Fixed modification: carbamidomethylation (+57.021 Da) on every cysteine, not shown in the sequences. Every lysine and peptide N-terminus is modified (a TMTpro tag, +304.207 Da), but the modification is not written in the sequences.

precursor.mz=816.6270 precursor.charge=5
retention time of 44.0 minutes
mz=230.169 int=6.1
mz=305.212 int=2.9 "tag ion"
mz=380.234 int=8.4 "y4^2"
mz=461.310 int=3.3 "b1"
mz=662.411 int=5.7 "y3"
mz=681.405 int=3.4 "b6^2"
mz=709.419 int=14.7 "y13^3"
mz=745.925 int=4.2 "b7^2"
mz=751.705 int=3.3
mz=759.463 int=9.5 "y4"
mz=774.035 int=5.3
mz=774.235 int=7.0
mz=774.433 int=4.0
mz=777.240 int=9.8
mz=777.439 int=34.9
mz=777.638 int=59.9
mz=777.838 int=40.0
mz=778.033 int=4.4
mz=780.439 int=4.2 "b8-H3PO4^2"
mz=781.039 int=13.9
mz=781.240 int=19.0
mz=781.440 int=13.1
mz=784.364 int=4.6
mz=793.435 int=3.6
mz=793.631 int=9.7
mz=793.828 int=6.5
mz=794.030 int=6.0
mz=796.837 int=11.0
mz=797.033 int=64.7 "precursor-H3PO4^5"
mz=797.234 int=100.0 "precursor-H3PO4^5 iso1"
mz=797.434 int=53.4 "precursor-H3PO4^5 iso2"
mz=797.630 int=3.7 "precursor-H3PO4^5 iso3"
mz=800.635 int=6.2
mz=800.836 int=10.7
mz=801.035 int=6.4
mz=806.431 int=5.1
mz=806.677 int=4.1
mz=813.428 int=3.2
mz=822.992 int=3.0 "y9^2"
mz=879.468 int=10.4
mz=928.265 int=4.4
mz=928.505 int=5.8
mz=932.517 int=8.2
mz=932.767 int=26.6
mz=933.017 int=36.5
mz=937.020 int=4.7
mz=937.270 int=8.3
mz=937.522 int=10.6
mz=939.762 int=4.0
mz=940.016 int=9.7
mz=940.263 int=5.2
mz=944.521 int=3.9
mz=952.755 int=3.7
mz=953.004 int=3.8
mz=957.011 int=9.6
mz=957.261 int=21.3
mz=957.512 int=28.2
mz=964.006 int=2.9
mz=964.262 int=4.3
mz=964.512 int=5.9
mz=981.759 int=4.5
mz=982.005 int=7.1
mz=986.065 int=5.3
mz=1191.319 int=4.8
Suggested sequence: RPNKQEES[+79.9663]ES[+79.9663]PVERPLKENPPNK, 0.90
PTMs: phosphorylation on S8 and phosphorylation on S10
Chemical formula: C146[13C]28H290N40[15N]8O58P2
Monoisotopic mass: 4078.1396 Da
Explained intensity: 34%
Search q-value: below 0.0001
Protein match: SRSF protein kinase 1 (SRPK1, Q96SB4)
Neutral mass: 4078.099 Da
Residues whose order the peaks leave open: P2-E6, S8-S10, P11-R14, P15-N19, P21-K23

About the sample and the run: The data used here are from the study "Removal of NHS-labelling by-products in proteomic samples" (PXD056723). Organisms in this study: Homo sapiens and Bos taurus. Conditions of this sample: strain: Expi293; material: cell line tryptic peptides; treatment: pooled quench conditions; extract: phosphopeptide enriched (Zr IMAC); pooled channels: Tris, hydroxylamine, methylamine quench. Digest: trypsin. Run on Orbitrap Ascend, fragmented with HCD.